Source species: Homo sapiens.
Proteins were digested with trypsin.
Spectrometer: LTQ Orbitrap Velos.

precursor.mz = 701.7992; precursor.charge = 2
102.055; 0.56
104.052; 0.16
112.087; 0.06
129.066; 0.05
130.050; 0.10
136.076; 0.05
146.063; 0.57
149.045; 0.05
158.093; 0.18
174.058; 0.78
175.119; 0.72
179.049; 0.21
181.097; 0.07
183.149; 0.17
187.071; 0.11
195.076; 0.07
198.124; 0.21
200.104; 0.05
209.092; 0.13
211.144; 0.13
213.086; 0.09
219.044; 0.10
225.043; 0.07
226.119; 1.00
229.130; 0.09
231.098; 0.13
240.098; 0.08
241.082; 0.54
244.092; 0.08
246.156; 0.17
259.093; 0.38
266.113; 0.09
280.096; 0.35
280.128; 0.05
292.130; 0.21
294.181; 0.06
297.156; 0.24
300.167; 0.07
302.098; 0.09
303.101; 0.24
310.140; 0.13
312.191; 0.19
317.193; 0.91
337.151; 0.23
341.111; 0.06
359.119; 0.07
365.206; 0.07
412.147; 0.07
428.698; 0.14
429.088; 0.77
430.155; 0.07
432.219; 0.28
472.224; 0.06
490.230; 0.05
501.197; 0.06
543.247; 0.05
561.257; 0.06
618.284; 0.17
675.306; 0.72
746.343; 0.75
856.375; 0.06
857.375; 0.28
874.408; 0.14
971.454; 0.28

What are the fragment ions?
102.06 → imm. E
104.05 → imm. M
112.09 → imm. R-NH3
129.07 → int(AG)
146.06 → a1
158.09 → y1-NH3
174.06 → b1
175.12 → y1
187.07 → int(GE)
198.12 → int(PQ-CO)
200.10 → int(QA)
226.12 → int(PQ)
229.13 → y2-NH3
231.10 → int(EE-CO)
241.08 → int(EE-H2O)
244.09 → int(GGE)
246.16 → y2
259.09 → int(EE)
297.16 → int(PQA)
300.17 → y3-NH3
302.10 → int(GED)
303.10 → b2
317.19 → y3
359.12 → int(GGED)
428.70 → y9-H2O²⁺
432.22 → y4
543.25 → y5-H2O
561.26 → y5
618.28 → y6
675.31 → y7
746.34 → y8
857.38 → y9-NH3
874.41 → y9
971.45 → y10

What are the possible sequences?
(ac)-MEEPQAGGEDAAR
Conf.: firm

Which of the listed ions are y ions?
y1, y2, y3, y4, y5, y6, y7, y8, y9 and y10.

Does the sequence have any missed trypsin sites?
No, none.

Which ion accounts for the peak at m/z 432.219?
m/z 432.219 represents y4, namely the last 4 residues (DAAR), charge 1+.